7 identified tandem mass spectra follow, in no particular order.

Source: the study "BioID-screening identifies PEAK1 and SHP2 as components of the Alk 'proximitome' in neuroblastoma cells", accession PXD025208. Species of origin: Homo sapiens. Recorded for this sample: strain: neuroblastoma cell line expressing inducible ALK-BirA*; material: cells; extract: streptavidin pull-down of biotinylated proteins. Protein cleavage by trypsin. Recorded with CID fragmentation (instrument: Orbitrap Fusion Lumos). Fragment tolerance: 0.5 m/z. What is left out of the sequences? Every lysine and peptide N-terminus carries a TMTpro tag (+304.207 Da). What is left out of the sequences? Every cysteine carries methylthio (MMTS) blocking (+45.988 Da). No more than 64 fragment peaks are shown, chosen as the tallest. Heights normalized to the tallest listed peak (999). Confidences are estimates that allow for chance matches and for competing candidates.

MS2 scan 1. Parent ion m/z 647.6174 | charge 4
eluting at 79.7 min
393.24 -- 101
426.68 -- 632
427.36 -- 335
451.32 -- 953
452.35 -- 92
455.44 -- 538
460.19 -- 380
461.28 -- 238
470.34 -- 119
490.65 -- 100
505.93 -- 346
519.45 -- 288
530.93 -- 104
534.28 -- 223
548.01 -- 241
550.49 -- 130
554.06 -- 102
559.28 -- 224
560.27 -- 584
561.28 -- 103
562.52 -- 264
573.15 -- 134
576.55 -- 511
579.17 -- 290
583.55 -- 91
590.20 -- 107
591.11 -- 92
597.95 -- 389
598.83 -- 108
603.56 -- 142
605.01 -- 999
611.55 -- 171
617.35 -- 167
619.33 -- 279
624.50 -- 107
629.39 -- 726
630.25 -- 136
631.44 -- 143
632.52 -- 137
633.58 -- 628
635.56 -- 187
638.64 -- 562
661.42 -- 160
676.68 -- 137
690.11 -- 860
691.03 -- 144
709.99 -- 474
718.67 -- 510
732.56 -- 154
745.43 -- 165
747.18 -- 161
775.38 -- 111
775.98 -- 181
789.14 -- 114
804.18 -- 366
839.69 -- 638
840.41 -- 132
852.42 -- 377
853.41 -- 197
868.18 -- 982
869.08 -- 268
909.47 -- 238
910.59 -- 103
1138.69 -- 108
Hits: {"GVVGPGPAAIAALGGGGAGPPVVGGGGGR picked at isotope +1": 0.99}
Assignments: 426.68 (y10++), 455.44 (y11++), 460.19 (y6+), 519.45 (y13++), 548.01 (y14++), 559.28 (y7+), 560.27 (b3+), 561.28 (b3+ isotope), 576.55 (y15++), 605.01 (y16++), 617.35 (b4+), 661.42 (y17++), 718.67 (b14++), 732.56 (y19++), 747.18 (b15++), 775.38 (b16++), 789.14 (y20++), 804.18 (b17++), 839.69 (b18++), 852.42 (y10+), 853.41 (y10+ isotope), 868.18 (b19++), 909.47 (y11+), 910.59 (y11+ isotope)

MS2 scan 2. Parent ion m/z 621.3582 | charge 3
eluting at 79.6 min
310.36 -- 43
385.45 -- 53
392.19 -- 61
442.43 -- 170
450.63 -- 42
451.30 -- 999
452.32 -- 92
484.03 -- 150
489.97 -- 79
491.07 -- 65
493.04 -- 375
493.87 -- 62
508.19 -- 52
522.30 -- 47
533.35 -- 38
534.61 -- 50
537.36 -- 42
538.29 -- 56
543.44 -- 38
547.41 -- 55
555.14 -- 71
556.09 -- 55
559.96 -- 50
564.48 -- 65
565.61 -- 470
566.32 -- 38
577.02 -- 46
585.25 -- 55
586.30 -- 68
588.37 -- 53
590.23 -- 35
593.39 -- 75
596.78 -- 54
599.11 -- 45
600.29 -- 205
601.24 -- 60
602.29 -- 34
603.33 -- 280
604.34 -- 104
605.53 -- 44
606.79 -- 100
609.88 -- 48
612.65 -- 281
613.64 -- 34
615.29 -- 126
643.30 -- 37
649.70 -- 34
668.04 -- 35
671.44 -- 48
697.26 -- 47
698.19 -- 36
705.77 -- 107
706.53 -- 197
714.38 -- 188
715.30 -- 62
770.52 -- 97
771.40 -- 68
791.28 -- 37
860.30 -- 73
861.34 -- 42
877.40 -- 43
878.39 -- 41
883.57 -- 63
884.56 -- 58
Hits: {"VAPVVITYNCK picked at isotope +1": 0.99}
Assignments: 442.43 (b6++), 451.30 (y1+), 452.32 (y1+ isotope), 484.03 (b7-H2O++), 493.04 (b7++), 565.61 (b8-H2O++), 600.29 (y2+), 601.24 (y2+ isotope), 615.29 (precursor-H2O+++), 671.44 (b4+), 705.77 (b10++), 714.38 (y3+), 715.30 (y3+ isotope), 770.52 (b5+), 877.40 (y4+), 883.57 (b6+)

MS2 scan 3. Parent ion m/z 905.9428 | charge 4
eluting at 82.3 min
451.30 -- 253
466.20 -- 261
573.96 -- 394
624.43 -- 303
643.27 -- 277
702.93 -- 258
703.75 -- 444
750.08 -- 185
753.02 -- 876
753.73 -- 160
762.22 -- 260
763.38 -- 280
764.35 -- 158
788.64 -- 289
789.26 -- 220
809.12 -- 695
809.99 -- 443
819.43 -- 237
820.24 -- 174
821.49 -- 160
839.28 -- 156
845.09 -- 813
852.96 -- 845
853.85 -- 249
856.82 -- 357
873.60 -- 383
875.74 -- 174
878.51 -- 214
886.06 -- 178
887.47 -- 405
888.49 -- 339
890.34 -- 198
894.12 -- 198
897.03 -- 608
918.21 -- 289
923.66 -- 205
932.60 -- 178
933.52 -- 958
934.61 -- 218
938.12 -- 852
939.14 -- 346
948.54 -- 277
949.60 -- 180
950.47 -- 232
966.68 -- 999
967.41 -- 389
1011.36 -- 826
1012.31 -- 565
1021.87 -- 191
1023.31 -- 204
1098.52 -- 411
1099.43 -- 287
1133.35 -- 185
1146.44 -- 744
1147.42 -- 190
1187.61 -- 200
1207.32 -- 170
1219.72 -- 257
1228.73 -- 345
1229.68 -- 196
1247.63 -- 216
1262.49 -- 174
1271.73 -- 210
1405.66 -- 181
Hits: {"VSLTDIPTEDEALGTPETGAATPMDWQEQGR picked at isotope +1": 0.90}
Assignments: 573.96 (y9++), 624.43 (y10++), 839.28 (y15++), 878.51 (y16-H2O++), 887.47 (y16++), 918.21 (y7+), 933.52 (b6+), 934.61 (b6+ isotope), 938.12 (y17++), 966.68 (y18++), 1023.31 (y19++), 1146.44 (y9+), 1147.42 (y9+ isotope), 1228.73 (b22-H2O++), 1247.63 (y10+)

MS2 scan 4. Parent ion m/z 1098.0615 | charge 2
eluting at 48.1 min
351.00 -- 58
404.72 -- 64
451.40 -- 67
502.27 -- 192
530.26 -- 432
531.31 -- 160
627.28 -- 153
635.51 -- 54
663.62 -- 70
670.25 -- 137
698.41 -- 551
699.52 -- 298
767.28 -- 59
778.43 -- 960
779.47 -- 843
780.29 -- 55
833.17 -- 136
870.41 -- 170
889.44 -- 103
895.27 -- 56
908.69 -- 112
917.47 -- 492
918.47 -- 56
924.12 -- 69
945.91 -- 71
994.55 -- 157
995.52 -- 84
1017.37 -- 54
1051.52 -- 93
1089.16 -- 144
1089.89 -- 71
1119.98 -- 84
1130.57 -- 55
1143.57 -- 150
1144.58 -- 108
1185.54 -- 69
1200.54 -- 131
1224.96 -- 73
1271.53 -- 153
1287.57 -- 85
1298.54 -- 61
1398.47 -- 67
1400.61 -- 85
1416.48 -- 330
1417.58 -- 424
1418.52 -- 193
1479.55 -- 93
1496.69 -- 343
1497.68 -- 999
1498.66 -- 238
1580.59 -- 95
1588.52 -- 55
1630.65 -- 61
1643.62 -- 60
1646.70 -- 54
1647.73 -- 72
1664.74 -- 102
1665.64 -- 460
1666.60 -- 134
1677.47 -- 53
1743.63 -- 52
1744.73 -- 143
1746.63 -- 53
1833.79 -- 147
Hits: {"GPAPAPQQCSEPETK picked at isotope +1": 0.99}
Assignments: 451.40 (y1+), 502.27 (a3+), 530.26 (b3+), 531.31 (b3+ isotope), 627.28 (b4+), 670.25 (a5+), 698.41 (b5+), 699.52 (b5+ isotope), 778.43 (y4+), 833.17 (y12++), 889.44 (y5-H2O+), 994.55 (y6+), 995.52 (y6+ isotope), 1051.52 (b8+), 1143.57 (y7+), 1144.58 (y7+ isotope), 1200.54 (b9+), 1271.53 (y8+), 1287.57 (b10+), 1398.47 (b11-H2O+), 1416.48 (b11+), 1496.69 (y10+), 1646.70 (y12-H2O+), 1647.73 (y12-NH3+), 1664.74 (y12+), 1743.63 (b14+)

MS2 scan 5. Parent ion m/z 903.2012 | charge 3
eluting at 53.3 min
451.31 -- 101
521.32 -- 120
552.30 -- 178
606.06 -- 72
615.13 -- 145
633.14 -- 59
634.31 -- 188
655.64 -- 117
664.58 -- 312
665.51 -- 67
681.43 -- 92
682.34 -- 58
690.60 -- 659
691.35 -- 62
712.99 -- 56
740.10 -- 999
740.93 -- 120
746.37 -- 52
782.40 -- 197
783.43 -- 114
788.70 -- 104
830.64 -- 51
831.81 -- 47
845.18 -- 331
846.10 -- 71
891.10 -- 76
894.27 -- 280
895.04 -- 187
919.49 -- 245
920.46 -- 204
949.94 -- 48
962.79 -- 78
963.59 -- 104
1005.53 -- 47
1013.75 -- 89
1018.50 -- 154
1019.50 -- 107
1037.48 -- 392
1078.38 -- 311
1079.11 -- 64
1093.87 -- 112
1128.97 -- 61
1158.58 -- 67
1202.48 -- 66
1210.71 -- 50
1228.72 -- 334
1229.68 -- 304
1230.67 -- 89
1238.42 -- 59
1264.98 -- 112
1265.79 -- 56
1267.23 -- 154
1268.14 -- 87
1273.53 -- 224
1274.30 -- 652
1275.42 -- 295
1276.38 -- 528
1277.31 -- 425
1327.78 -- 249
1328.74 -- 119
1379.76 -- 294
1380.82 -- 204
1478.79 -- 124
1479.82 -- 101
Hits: {"SEIPTKDVPIVHTETK picked at isotope +1": 0.99}
Assignments: 451.31 (y1+), 521.32 (b2+), 552.30 (y2+), 615.13 (y8++), 633.14 (b6++), 634.31 (b3+), 664.58 (y9++), 681.43 (y3+), 690.60 (b7++), 740.10 (b8++), 782.40 (y4+), 783.43 (y4+ isotope), 788.70 (b9++), 845.18 (b10++), 919.49 (y5+), 1013.75 (b13++), 1018.50 (y6+), 1019.50 (y6+ isotope), 1037.48 (y13++), 1078.38 (b14++), 1093.87 (y14++), 1210.71 (y8-H2O+), 1228.72 (y8+), 1229.68 (y8+ isotope), 1327.78 (y9+), 1328.74 (y9+ isotope), 1379.76 (b7+), 1380.82 (b7+ isotope), 1478.79 (b8+), 1479.82 (b8+ isotope)

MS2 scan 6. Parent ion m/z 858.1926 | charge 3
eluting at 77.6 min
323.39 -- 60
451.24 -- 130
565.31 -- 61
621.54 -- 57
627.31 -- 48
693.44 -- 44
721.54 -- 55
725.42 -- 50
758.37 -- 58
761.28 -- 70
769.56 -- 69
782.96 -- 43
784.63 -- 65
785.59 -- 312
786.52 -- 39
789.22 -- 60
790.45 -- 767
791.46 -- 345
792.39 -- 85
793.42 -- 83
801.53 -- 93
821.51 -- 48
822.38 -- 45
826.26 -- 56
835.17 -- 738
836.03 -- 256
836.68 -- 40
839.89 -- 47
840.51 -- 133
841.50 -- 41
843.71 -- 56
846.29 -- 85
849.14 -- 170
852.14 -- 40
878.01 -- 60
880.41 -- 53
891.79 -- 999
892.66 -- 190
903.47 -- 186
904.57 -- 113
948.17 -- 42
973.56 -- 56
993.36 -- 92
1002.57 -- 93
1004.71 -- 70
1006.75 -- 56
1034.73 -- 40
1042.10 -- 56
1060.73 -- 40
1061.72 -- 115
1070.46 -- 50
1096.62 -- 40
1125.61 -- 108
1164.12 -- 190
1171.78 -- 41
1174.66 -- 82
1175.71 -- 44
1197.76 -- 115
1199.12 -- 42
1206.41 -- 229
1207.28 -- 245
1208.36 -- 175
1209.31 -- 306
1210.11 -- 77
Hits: {"VKEFESLQVLPEIK picked at isotope +1": 0.99}
Assignments: 451.24 (y1+), 693.44 (y3+), 785.59 (b8++), 790.45 (y4+), 791.46 (y4+ isotope), 835.17 (b9++), 836.68 (b2+), 891.79 (b10++), 903.47 (y5+), 904.57 (y5+ isotope), 1002.57 (y6+), 1004.71 (b12++)

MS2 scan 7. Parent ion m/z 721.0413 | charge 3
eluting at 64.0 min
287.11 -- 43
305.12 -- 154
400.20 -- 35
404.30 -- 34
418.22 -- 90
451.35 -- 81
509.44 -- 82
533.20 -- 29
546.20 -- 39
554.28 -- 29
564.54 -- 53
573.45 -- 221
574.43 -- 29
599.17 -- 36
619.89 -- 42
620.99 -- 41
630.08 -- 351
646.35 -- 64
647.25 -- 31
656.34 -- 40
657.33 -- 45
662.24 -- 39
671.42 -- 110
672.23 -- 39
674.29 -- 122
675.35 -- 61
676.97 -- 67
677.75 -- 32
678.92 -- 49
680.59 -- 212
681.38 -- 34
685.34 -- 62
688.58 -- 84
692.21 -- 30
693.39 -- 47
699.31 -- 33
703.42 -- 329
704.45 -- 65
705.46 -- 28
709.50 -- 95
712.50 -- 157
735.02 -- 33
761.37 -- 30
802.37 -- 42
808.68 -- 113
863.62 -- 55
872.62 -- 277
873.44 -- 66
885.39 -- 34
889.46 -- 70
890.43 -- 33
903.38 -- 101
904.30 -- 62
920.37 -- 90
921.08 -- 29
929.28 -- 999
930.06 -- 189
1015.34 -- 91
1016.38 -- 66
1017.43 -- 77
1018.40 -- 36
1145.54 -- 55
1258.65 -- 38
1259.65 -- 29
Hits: {"VEIDQQQLTQQQLN[+0.9840]GN": 0.90, "VEIDQQQLTQQQLNGN[+0.9840]": 0.05}
Assignments (first sequence): 287.11 (y3-H2O+), 305.12 (y3+), 400.20 (y4-H2O+), 404.30 (b1+), 418.22 (y4+), 509.44 (b6++), 533.20 (b2+), 546.20 (y5+), 573.45 (b7++), 630.08 (b8++), 646.35 (b3+), 647.25 (b3+ isotope), 656.34 (y6-H2O+), 671.42 (b9-H2O++), 674.29 (y6+), 675.35 (y6+ isotope), 680.59 (b9++), 761.37 (b4+), 802.37 (y7+), 808.68 (b11++), 872.62 (b12++), 885.39 (y8-H2O+), 889.46 (b5+), 890.43 (b5+ isotope), 903.38 (y8+), 904.30 (y8+ isotope), 929.28 (b13++), 1015.34 (b15++), 1017.43 (b6+), 1018.40 (b6+ isotope), 1145.54 (b7+), 1258.65 (b8+), 1259.65 (b8+ isotope)